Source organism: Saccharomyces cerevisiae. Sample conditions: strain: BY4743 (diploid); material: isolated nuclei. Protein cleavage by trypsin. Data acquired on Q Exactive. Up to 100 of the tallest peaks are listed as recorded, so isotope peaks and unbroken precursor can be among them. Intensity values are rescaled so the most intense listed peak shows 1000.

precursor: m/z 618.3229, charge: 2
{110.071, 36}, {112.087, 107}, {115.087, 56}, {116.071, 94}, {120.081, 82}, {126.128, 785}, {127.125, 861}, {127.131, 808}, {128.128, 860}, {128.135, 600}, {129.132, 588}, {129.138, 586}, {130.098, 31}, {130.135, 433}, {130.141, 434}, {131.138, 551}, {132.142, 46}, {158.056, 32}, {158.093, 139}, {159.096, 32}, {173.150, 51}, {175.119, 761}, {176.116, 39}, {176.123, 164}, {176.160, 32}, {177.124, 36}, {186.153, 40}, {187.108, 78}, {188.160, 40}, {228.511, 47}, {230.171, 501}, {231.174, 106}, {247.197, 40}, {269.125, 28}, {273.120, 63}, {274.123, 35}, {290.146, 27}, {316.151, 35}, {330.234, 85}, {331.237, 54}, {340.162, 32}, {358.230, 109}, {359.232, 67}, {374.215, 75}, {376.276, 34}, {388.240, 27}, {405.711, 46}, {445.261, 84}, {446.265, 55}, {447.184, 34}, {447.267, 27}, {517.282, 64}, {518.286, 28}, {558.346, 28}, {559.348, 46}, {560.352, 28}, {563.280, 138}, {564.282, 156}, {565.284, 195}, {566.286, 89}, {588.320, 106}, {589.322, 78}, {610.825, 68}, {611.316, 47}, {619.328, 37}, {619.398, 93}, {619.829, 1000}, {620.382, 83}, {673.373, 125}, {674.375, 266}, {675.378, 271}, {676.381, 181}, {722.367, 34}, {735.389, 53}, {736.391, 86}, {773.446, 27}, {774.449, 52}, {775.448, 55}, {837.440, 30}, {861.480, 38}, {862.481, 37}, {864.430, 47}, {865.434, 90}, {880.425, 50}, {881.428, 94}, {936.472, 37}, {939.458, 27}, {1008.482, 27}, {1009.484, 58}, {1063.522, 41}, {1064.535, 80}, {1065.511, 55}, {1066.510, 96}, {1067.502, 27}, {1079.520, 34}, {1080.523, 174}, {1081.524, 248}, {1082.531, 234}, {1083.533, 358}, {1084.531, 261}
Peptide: [TMT6plex]-QSLDVSSDR
Confidence in the match: near certain
Elemental formula: C47[13C]4H87N14[15N]O20; Mass error: -3.5 ppm; Matched intensity: 59%; Bonds covered: 6 of 8; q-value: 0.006; Observed mass: 1234.631 Da; Order taken from the database: V5-S7
Peak identities: immonium R-NH3 112.087; tag reporter 126.128; tag reporter 127.125; tag reporter 127.131; tag reporter 128.128; tag reporter 128.135; tag reporter 129.132; tag reporter 129.138; tag reporter 130.135; tag reporter 130.141; tag reporter 131.138; tag reporter iso1 132.142; y1-NH3 158.093; y1-NH3 iso1 159.096; y1 175.119; y1 iso1 176.123; y1 iso2 177.124; cleaved tag 230.171; cleaved tag iso1 231.174; y2-NH3 273.120; y2 290.146; int SLD 316.151; a1 330.234; b1 358.230; b2 445.261; y4-NH3 447.184; b3 558.346; y5 563.280; b4 673.373